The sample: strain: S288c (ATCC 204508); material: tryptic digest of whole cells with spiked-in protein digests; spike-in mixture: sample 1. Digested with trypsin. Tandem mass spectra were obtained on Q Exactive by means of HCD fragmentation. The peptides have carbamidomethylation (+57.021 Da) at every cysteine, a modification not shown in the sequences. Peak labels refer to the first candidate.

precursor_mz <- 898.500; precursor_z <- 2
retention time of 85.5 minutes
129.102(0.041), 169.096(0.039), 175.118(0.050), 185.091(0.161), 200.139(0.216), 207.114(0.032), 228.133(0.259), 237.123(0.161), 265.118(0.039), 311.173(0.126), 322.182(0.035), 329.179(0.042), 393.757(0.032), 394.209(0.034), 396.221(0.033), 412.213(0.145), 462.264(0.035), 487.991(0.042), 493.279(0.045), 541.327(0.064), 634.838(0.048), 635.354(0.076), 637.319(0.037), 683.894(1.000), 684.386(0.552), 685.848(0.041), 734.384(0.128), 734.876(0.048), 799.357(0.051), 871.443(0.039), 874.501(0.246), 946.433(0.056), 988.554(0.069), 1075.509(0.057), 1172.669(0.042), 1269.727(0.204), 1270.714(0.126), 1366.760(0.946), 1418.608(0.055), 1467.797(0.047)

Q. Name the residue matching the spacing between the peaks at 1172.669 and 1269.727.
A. Here the gap is 97.058, a match for proline (P) with its residue mass of 97.053.

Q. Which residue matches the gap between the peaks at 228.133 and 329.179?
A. The spacing comes out at 101.046. That corresponds to threonine (T), residue mass 101.048.

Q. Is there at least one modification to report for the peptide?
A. None.

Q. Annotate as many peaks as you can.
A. 175.118 (y1) | 462.264 (y4) | 874.501 (y8) | 988.554 (y9) | 1172.669 (y11) | 1269.727 (y12) | 635.354 (y12++) | 1366.760 (y13) | 683.894 (y13++) | 1467.797 (y14) | 228.133 (b2) | 329.179 (b3) | 311.173 (b3-H2O) | 412.213 (b4-H2O) | 200.139 (a2) | 169.096 (internal PA) | 396.221 (internal PALN)

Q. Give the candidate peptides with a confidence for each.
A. NLTTPPALNPLTTSISR, firm